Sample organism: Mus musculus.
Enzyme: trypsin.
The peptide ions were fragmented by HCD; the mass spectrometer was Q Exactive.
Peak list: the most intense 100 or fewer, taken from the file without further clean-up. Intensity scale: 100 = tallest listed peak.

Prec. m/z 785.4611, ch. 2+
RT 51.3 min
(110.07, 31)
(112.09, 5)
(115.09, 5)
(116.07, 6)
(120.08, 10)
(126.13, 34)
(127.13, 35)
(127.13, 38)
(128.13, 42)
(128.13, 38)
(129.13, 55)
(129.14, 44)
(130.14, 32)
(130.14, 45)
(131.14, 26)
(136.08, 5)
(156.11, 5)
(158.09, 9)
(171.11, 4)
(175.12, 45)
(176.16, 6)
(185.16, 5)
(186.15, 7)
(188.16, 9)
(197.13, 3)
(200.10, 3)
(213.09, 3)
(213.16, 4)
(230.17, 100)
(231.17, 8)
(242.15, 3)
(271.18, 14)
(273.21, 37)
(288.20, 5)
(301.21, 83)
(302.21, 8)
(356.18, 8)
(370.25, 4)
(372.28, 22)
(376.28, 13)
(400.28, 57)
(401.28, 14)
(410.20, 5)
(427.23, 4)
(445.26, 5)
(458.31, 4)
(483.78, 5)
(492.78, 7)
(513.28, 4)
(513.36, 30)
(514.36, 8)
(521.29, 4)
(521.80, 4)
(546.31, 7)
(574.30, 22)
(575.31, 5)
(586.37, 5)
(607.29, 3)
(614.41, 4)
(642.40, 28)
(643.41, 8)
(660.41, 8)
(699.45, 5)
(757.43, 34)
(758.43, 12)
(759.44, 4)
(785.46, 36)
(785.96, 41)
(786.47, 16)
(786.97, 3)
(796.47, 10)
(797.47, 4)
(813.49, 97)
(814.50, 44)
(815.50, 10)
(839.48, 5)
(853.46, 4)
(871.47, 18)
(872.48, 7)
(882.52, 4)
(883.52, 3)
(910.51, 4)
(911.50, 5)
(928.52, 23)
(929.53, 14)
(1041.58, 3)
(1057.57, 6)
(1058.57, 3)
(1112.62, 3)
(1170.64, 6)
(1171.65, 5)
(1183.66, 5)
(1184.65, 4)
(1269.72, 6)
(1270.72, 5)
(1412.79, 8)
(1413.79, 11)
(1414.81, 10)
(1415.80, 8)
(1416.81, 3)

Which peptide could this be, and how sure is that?
[+229.1629]-AVLEN[+0.9840]NLGAAVLR (99%)

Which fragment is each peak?
230.17	intact tag
813.49	y8
301.21	b1
400.28	b2
129.13	reporter ion
130.14	reporter ion
175.12	y1
129.14	reporter ion
814.50	y8 isotope
128.13	reporter ion
785.96	precursor^2+ isotope
128.13	reporter ion
127.13	reporter ion
273.21	a1
785.46	precursor^2+
127.13	reporter ion
757.43	b5
126.13	reporter ion
130.14	reporter ion
513.36	b3
642.40	b4
131.14	reporter ion
928.52	y9
372.28	a2
871.47	b6
786.47	precursor^2+ 2nd isotope
271.18	y2-NH3
401.28	b2 isotope
929.53	y9 isotope
758.43	b5 isotope
796.47	y8-NH3
815.50	y8 2nd isotope
158.09	y1-NH3
302.21	b1 isotope
643.41	b4 isotope
514.36	b3 isotope
231.17	intact tag isotope
872.48	b6 isotope
1057.57	y10
1170.64	y11
1269.72	y12
586.37	y6
1183.66	b10
288.20	y2
699.45	y7
1171.65	y11 isotope
185.16	int(VL-CO)
112.09	imm. R-NH3
1270.72	y12 isotope
911.50	y9-NH3
797.47	y8-NH3 isotope
759.44	b5 2nd isotope
614.41	a4
171.11	int(LG)
370.25	y3-NH3
213.16	int(VL)
1184.65	b10 isotope
853.46	b6-H2O
458.31	y4
1058.57	y10 isotope
242.15	int(LGA)
1041.58	b8
1112.62	b9
200.10	int(GAA)
786.97	precursor^2+ 3rd isotope

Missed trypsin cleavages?
No missed cleavages.

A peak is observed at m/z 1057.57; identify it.
The m/z 1057.57 peak is y10, meaning the last 10 residues (ENNLGAAVLR), charge 1+.